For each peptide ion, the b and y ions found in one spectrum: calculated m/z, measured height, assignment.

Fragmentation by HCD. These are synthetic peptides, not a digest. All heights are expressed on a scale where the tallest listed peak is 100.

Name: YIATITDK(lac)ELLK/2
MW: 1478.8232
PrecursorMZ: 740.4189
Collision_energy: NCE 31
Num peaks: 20
147.113 61 y1+
260.197 5 y2+
277.155 96 b2+
348.192 31 b3+
373.281 15 y3+
409.237 11 y6++
449.239 14 b4+
502.324 4 y4+
516.303 2 y8++
602.345 3 y10++
702.440 27 y5+
778.398 9 b7+
817.467 16 y6+
918.514 98 y7+
978.514 2 b8+
1031.598 16 y8+
1107.557 2 b9+
1132.646 31 y9+
1203.683 100 y10+
1316.767 4 y11+

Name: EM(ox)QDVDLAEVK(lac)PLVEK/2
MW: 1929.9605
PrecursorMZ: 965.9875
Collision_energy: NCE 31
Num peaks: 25
147.113 24 y1+
276.155 26 y2+
277.085 13 b2+
375.224 9 y3+
405.144 3 b3+
488.308 12 y4+
520.171 5 b4+
585.361 100 y5+
619.239 12 b5+
734.266 5 b6+
778.879 5 b13++
785.477 19 y6+
847.350 4 b7+
884.545 19 y7+
901.466 3 y15++
1013.588 13 y8+
1047.430 4 b9+
1084.625 41 y9+
1146.498 1 b10+
1197.709 7 y10+
1312.736 34 y11+
1526.831 1 y13+
1556.751 4 b13+
1654.890 5 y14+
1784.862 1 b15+

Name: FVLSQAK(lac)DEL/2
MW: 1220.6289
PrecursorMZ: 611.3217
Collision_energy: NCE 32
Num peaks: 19
132.102 69 y1+
247.144 100 b2+
261.145 7 y2+
324.166 1 y5++
360.228 16 b3+
376.171 8 y3+
388.195 3 y6++
447.260 9 b4+
488.253 5 y8++
575.319 10 b5+
576.288 16 y4+
646.356 21 b6+
647.325 3 y5+
775.383 1 y6+
846.472 6 b7+
862.415 10 y7+
961.499 6 b8+
1074.568 4 y9+
1090.542 3 b9+

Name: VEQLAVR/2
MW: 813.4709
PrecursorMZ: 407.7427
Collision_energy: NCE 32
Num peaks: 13
175.119 26 y1+
229.118 34 b2+
229.658 1 y4++
274.187 14 y2+
293.687 1 y5++
345.224 34 y3+
357.177 10 b3+
458.309 39 y4+
470.261 2 b4+
541.298 1 b5+
586.367 100 y5+
640.366 1 b6+
715.410 42 y6+

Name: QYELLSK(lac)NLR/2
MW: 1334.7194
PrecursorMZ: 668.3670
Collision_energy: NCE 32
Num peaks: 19
175.119 18 y1+
288.203 7 y2+
292.129 11 b2+
345.201 1 y5++
401.743 3 y6++
402.246 14 y3+
421.172 19 b3+
458.285 2 y7++
522.806 1 y8++
534.256 3 b4+
602.362 15 y4+
604.338 1 y9++
689.394 100 y5+
802.478 71 y6+
915.562 36 y7+
1044.605 48 y8+
1048.531 1 b8+
1161.615 1 b9+
1207.668 9 y9+

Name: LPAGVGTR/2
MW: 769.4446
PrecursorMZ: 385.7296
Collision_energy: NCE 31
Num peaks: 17
175.119 4 y1+
211.144 8 b2+
216.632 1 y4++
245.143 1 y5++
276.167 1 y2+
280.661 1 y6++
282.181 2 b3+
329.188 100 y7++
333.188 7 y3+
339.203 1 b4+
432.257 3 y4+
438.271 1 b5+
489.278 30 y5+
495.293 1 b6+
560.315 44 y6+
596.340 1 b7+
657.368 23 y7+

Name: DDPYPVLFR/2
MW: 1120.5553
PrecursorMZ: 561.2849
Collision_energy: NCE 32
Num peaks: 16
175.119 16 y1+
231.061 4 b2+
316.200 16 y5++
328.114 13 b3+
397.732 1 y6++
435.271 5 y3+
446.258 4 y7++
491.177 2 b4+
534.340 4 y4+
631.393 100 y5+
687.298 1 b6+
794.456 12 y6+
800.383 1 b7+
891.509 13 y7+
947.451 1 b8+
1006.536 1 y8+

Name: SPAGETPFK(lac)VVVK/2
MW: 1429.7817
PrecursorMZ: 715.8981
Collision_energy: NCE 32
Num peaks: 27
147.113 49 y1+
185.092 100 b2+
246.181 13 y2+
256.129 47 b3+
313.151 24 b4+
345.250 15 y3+
442.193 23 b5+
444.318 10 y4+
444.781 10 y7++
494.243 9 b9++
543.241 19 b6+
543.777 1 b10++
623.856 1 y11++
644.434 6 y5+
672.382 41 y12++
787.362 7 b8+
791.503 6 y6+
888.555 85 y7+
987.478 4 b9+
989.603 41 y8+
1086.547 8 b10+
1118.646 11 y9+
1175.667 45 y10+
1185.615 4 b11+
1246.704 28 y11+
1284.683 1 b12+
1343.757 1 y12+

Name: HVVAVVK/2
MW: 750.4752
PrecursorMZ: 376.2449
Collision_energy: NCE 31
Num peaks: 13
147.113 100 y1+
237.135 69 b2+
246.181 32 y2+
253.658 2 b5++
258.181 1 y5++
336.203 26 b3+
345.250 10 y3+
407.240 53 b4+
416.287 7 y4+
506.309 84 b5+
515.355 40 y5+
605.377 7 b6+
614.424 33 y6+

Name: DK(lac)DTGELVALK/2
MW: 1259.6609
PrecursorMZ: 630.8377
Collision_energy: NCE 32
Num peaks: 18
147.113 100 y1+
260.197 27 y2+
316.150 78 b2+
331.234 32 y3+
430.302 8 y4+
431.177 37 b3+
501.243 18 b9++
532.225 2 b4+
543.386 19 y5+
573.324 11 y10++
589.246 3 b5+
672.429 3 y6+
718.289 5 b6+
729.451 13 y7+
830.498 35 y8+
831.373 1 b7+
930.441 2 b8+
945.525 79 y9+

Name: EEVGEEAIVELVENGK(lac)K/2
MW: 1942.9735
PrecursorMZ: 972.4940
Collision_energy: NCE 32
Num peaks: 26
147.113 10 y1+
259.092 98 b2+
347.229 10 y2+
358.161 14 b3+
404.250 26 y3+
415.182 30 b4+
518.293 37 y4+
544.225 9 b5+
647.336 48 y5+
673.268 6 b6+
744.305 27 b7+
746.404 43 y6+
857.389 10 b8+
859.488 32 y7+
956.457 9 b9+
988.531 64 y8+
1085.500 5 b10+
1087.599 100 y9+
1198.584 2 b11+
1200.683 40 y10+
1271.721 40 y11+
1400.763 14 y12+
1529.806 3 y13+
1586.827 14 y14+
1685.896 2 y15+
1797.875 1 b16+

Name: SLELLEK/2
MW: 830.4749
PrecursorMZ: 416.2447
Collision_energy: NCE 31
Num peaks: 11
147.113 21 y1+
201.123 50 b2+
276.155 23 y2+
316.187 1 y5++
330.166 7 b3+
372.729 6 y6++
389.239 26 y3+
443.250 2 b4+
502.324 25 y4+
631.366 100 y5+
744.450 6 y6+

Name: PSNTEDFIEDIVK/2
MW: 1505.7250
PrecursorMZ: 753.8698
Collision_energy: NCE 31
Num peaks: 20
147.113 100 y1+
185.092 55 b2+
246.181 52 y2+
299.135 25 b3+
359.265 21 y3+
400.183 16 b4+
474.292 22 y4+
529.225 17 b5+
603.335 17 y5+
716.419 34 y6+
791.321 8 b7+
863.487 40 y7+
904.405 3 b8+
978.514 36 y8+
1033.447 8 b9+
1107.557 35 y9+
1148.474 30 b10+
1208.604 20 y10+
1322.647 39 y11+
1409.679 68 y12+